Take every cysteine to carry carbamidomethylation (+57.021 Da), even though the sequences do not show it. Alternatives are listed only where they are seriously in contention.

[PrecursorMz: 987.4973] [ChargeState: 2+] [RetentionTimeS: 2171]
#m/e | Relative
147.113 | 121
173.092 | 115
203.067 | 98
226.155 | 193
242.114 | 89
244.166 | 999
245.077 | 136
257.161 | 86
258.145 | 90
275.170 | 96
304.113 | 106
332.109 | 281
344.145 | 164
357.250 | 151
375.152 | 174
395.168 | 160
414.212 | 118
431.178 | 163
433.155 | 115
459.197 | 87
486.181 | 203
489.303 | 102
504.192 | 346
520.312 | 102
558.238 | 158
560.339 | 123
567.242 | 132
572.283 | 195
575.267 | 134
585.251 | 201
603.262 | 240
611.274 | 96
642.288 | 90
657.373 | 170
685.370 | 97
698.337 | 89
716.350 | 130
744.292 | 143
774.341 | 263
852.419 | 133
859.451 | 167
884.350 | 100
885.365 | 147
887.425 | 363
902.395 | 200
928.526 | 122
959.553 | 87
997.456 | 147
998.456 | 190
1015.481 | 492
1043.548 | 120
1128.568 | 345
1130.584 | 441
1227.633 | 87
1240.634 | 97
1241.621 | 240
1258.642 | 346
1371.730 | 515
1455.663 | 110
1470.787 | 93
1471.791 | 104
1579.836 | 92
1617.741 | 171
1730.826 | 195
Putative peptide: ATSDEVLQSDLSAHYIPK - 99%
Modifications: none
Molecular formula: C86H136N22O31
Calculated monoisotopic mass: 1972.9742 Da
Precursor error: +3.0 ppm
Bonds covered: 13 of 17
Source protein: Protein phosphatase 1E (PPM1E, I3LNY3)
Location: 163-180
Organism: Sus scrofa
Fragment matches:
m/z 147.113: y1
m/z 244.166: y2
m/z 357.250: y3
m/z 520.312: y4
m/z 657.373: y5
m/z 928.526: y8
m/z 1043.548: y9
m/z 1130.584: y10
m/z 1258.642: y11
m/z 1371.730: y12
m/z 1470.787: y13
m/z 173.092: b2
m/z 375.152: b4
m/z 504.192: b5
m/z 603.262: b6
m/z 716.350: b7
m/z 1617.741: b15
m/z 1730.826: b16
m/z 226.155: y2-18
m/z 1240.634: y11-18
m/z 1241.621: y11-17
m/z 242.114: b3-18
m/z 486.181: b5-18
m/z 585.251: b6-18
m/z 698.337: b7-18
m/z 575.267: a6
m/z 203.067: internal SD
m/z 245.077: internal DE
m/z 304.113: internal TSD
m/z 332.109: internal SDE
m/z 344.145: internal DEV
m/z 414.212: internal HYI
m/z 431.178: internal SDEV
m/z 433.155: internal TSDE
m/z 459.197: internal SAHY
m/z 1471.791: y13 iso1

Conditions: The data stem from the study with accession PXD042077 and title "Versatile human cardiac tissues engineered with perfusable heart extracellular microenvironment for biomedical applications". The sample was taken from Sus scrofa domesticus. Experimental condition: material: decellularized heart extracellular matrix hydrogel. Digest: trypsin. These are HCD spectra acquired on Q Exactive HF.